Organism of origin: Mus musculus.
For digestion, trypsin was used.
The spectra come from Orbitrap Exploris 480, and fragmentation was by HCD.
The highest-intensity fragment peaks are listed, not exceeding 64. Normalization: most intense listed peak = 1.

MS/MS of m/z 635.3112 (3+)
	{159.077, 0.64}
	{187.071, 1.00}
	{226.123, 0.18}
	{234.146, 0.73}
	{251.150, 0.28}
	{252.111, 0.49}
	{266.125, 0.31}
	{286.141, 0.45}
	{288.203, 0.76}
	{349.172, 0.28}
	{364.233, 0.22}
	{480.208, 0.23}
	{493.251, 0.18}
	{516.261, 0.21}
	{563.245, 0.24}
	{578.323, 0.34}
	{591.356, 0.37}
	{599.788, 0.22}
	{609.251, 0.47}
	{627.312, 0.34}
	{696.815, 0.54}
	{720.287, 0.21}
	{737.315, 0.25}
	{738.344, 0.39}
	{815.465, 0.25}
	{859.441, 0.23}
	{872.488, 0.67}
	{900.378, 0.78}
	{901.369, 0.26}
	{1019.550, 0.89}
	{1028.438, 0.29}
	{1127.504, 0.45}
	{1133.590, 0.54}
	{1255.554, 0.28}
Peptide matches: {"GEVLIHQVQYQEMDSK": "confident"}
Precursor error: -1.5 ppm; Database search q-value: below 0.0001; Organism: Mus musculus; Observed mass: 1902.912 Da; Order taken from the database: G1-E2, S15-K16
Marked peaks: y2 at 234.15, y3 at 349.17, y4 at 480.21, y5 at 609.25, y6 at 737.32, y7 at 900.38, y8 at 1028.44, y9 at 1127.50, y10 at 1255.55, y11++ at 696.82, y14++ at 859.44, b2 at 187.07, b3 at 286.14, y6-NH3 at 720.29, a2 at 159.08, int IH at 251.15, int HQ at 266.13, int LIH at 364.23, int HQVQ at 493.25
Likely also present: HNFGPITTDIR (2+, m/z 635.83): b2 at 252.11, y2 at 288.20, y7 at 815.47, y8 at 872.49, y9 at 1019.55, y10 at 1133.59